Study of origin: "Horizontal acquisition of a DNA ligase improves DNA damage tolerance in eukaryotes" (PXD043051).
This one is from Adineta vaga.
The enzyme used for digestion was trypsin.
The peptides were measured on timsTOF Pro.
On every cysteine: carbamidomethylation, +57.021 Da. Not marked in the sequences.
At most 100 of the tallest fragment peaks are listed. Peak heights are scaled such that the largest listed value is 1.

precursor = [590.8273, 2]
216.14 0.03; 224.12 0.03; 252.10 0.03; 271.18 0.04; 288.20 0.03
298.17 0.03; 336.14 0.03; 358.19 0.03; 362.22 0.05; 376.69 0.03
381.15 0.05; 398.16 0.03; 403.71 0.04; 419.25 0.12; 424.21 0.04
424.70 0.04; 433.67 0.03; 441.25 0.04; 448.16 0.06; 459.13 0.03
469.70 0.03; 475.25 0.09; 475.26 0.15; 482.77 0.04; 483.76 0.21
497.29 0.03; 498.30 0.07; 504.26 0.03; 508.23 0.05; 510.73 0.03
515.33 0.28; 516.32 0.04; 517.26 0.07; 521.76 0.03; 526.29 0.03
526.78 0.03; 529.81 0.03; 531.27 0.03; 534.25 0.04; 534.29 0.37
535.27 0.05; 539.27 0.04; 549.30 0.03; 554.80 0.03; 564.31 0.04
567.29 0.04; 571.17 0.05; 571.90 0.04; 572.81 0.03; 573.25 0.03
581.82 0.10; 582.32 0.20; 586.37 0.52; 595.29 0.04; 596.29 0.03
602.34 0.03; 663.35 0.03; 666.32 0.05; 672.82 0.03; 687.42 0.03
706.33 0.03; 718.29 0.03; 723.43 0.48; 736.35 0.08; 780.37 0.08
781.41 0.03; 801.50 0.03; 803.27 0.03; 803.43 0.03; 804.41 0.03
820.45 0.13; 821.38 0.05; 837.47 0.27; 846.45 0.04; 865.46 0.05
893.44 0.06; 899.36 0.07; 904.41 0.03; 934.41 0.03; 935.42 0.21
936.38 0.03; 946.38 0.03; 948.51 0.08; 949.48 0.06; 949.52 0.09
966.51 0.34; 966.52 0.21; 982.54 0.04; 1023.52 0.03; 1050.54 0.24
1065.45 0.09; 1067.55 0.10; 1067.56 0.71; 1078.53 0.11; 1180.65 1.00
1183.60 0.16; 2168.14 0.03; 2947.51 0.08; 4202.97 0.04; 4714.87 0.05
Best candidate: ITENHANLLR
Match confidence: high
Formula: C50H85N17O16; Precursor error: +3.4 ppm; Backbone bonds with an ion: 8 of 9; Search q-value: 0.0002; Observed mass: 1179.640 Da; Residues the ladder does not order: L9-R10
Interpreted peaks:
288.20  y2
515.33  y4
586.37  y5
723.43  y6
362.22  y6++
837.47  y7
419.25  y7++
966.51  y8
483.76  y8++
1067.56  y9
534.29  y9++
595.29  b5
666.32  b6
780.37  b7
893.44  b8
271.18  y2-NH3
498.30  y4-NH3
820.45  y7-NH3
948.51  y8-H2O
949.48  y8-NH3
475.25  y8-NH3++
1050.54  y9-NH3
567.29  a5
865.46  a8
581.82  precursor-H2O++
582.32  precursor-NH3++
1180.65  precursor
949.52  y8-H2O isotope